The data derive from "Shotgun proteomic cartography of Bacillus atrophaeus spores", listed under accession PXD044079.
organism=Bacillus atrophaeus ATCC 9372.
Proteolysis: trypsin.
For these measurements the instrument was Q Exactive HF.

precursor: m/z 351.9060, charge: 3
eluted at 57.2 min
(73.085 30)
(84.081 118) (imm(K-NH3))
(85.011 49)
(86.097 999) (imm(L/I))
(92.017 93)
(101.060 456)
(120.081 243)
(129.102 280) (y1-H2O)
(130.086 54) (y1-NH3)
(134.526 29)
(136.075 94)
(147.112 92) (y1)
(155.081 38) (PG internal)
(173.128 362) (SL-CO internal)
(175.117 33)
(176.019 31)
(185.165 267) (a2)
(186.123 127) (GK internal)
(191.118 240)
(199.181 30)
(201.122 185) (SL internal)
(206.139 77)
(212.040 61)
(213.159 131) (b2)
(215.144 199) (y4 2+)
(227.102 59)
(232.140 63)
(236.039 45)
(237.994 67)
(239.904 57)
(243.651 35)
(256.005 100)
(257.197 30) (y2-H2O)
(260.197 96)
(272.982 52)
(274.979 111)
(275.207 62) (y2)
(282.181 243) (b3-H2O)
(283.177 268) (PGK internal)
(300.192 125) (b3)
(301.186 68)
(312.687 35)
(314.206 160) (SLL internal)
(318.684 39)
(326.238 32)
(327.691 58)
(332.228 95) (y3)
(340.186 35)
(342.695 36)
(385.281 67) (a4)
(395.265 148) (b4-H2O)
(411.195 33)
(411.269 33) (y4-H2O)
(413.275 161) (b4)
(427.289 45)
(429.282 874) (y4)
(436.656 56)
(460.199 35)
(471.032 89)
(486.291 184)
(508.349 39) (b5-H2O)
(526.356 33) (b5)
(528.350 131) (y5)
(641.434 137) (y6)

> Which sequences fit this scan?
IVSLLVPGKK (0.99)

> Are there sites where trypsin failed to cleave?
After K9; 1 in total.

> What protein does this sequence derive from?
ATP-dependent protease ATPase subunit HslU (hslU, A0ABM5LW89), residues 133 to 142.